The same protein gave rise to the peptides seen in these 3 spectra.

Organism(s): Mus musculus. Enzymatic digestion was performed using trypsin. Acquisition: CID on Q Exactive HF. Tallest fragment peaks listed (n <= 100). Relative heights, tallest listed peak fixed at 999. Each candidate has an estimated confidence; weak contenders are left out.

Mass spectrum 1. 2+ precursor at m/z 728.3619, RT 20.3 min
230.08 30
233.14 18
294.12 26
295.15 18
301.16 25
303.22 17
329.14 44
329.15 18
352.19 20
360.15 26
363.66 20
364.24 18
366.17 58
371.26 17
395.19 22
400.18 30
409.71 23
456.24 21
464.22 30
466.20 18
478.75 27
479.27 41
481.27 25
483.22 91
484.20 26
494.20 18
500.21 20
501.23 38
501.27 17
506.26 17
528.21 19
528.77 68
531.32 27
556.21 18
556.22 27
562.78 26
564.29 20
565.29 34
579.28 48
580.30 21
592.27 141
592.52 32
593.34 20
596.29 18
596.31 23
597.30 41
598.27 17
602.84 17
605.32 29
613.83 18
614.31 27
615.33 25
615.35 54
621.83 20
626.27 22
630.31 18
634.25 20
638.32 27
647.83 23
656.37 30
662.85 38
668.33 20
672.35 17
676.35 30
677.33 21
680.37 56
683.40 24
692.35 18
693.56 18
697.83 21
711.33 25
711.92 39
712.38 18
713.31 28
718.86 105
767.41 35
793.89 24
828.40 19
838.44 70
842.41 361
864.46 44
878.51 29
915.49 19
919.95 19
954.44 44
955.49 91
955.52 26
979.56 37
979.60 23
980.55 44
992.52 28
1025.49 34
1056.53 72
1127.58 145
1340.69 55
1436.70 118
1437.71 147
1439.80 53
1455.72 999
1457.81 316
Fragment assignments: 464.22 (y4); 592.27 (y5 +Q); 842.41 (y7 +LH); 955.49 (y8 +L); 1056.53 (y9 +T); 528.77 (y9^2+); 1127.58 (y10 +A); 564.29 (y10^2+); 613.83 (y11^2+ +V); 1340.69 (y12 +N); 230.08 (b2 +DN); 329.14 (b3 +V); 400.18 (b4 +A); 501.23 (b5 +T); 614.31 (b6 +L); 864.46 (b8 +LH); 992.52 (b9 +Q); 360.15 (y3-NH3); 605.32 (y11-NH3^2+); 483.22 (b5-H2O); 484.20 (b5-NH3); 596.31 (b6-H2O); 597.30 (b6-NH3); 1455.72 (prec); 364.24 (int. LLH)
Match: DNVATLLHQSSDR - 0.99

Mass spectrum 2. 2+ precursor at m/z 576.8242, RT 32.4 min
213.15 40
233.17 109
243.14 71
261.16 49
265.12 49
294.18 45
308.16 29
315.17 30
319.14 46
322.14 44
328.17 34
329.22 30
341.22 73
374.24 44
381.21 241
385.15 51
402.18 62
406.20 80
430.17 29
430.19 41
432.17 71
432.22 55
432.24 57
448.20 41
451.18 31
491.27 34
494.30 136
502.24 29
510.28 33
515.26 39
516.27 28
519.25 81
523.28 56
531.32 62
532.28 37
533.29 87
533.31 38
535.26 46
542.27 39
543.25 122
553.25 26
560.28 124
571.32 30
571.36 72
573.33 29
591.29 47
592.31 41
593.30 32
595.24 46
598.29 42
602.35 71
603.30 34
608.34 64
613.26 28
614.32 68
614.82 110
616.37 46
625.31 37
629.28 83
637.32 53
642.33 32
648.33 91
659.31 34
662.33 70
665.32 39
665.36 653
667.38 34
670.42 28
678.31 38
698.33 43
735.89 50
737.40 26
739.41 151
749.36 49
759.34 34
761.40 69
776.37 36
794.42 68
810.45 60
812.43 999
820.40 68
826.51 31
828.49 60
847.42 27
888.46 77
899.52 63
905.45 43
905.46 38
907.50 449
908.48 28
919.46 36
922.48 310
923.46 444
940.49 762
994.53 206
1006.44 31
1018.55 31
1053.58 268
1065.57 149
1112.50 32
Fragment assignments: 294.18 (y2 +FK); 381.21 (y3 +S); 494.30 (y4 +I); 608.34 (y5 +N); 665.36 (y6 +G); 812.43 (y7 +F); 940.49 (y8 +Q); 1053.58 (y9 +L); 341.22 (b3 +VLQ); 648.33 (y6-NH3); 794.42 (y7-H2O); 922.48 (y8-H2O); 923.46 (y8-NH3); 642.33 (b6-NH3); 315.17 (int. NIS)
Match: VLQFGNISFK - 0.99

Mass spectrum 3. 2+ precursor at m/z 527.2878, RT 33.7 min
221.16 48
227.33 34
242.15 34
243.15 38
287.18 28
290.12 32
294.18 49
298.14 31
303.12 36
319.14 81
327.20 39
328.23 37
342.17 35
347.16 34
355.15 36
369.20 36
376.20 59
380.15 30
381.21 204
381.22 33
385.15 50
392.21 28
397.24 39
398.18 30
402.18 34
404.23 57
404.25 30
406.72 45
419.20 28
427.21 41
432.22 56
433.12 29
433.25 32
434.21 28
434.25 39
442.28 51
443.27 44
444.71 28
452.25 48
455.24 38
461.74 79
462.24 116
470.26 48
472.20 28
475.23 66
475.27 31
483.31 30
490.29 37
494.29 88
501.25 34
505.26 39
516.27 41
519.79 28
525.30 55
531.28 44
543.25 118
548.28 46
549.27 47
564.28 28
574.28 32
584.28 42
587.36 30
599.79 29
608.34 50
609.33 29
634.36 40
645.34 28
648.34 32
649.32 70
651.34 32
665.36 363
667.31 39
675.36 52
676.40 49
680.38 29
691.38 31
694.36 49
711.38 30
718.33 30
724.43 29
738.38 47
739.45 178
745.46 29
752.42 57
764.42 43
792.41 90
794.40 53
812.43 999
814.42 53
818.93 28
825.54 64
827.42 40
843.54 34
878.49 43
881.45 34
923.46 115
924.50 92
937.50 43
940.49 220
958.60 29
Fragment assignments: 294.18 (y2 +FK); 381.21 (y3 +S); 494.29 (y4 +I); 608.34 (y5 +N); 665.36 (y6 +G); 812.43 (y7 +F); 406.72 (y7^2+); 940.49 (y8 +Q); 242.15 (b2 +LQ); 648.34 (y6-NH3); 923.46 (y8-NH3); 461.74 (y8-H2O^2+); 462.24 (y8-NH3^2+); 543.25 (b5-NH3); 319.14 (int. FGN); 432.22 (int. FGNI)
Match: LQFGNISFK - 0.99

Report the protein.
Myosin-10 (Myh10, Q61879).